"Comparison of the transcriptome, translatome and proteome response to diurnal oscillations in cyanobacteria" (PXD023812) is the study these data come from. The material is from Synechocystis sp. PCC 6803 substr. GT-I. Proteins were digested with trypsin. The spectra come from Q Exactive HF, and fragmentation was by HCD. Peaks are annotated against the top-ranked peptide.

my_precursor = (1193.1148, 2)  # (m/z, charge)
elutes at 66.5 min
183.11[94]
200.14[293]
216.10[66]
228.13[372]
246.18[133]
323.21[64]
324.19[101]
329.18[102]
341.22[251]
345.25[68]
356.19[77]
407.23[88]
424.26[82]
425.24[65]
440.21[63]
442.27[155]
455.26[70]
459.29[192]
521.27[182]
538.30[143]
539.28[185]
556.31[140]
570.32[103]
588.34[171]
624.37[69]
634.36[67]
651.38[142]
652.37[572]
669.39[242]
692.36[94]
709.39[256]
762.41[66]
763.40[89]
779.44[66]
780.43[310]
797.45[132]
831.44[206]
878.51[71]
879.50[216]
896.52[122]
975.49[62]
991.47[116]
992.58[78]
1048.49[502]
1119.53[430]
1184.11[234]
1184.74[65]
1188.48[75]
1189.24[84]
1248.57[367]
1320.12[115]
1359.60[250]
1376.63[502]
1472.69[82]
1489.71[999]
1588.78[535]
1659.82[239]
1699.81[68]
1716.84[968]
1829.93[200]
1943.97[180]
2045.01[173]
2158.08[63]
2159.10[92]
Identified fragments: 1489.71 [y13], 1716.84 [y16], 652.37 [b6-NH3], 1588.78 [y14], 1048.49 [y9], 1376.63 [y12], 1119.53 [y10], 228.13 [b2], 1248.57 [y11], 780.43 [b8-NH3], 200.14 [a2], 709.39 [b7-NH3], 341.22 [b3], 1359.60 [y12-NH3], 669.39 [b6], 1659.82 [y15], 1184.11 [precursor-H2O++], 879.50 [b9-NH3], 831.44 [y7], 1829.93 [y17], 459.29 [y4], 539.28 [b5-NH3], 1943.97 [y18], 2045.01 [y19], 588.34 [y5], 442.27 [b4], 538.30 [b5-H2O], 651.38 [b6-H2O], 556.31 [b5], 246.18 [y2], 797.45 [b8], 896.52 [b9], 991.47 [y8], 570.32 [y5-H2O], 329.18 [int LTN], 324.19 [b3-NH3], 1472.69 [y13-NH3], 424.26 [b4-H2O], 992.58 [b10-NH3], 356.19 [int NLGA], 878.51 [b9-H2O], 345.25 [y3], 1699.81 [y16-NH3], 216.10 [int TN], 779.44 [b8-H2O], 425.24 [b4-NH3], 323.21 [b3-H2O]
Sequences that fit:
- QVLTNLGAVLQEAGC[Carbamidomethyl]GWENVVK	confident
Modified residues: carbamidomethylation on C15
Calculated monoisotopic mass: 2384.2158 Da
Share of listed intensity explained: 88%
Bonds covered: 18 of 21
Protein match: RutC family protein slr0709 (slr0709, P52761)
Protein's organism: Synechocystis sp.
Order taken from the database: Q1-V2, G16-W17, V21-K22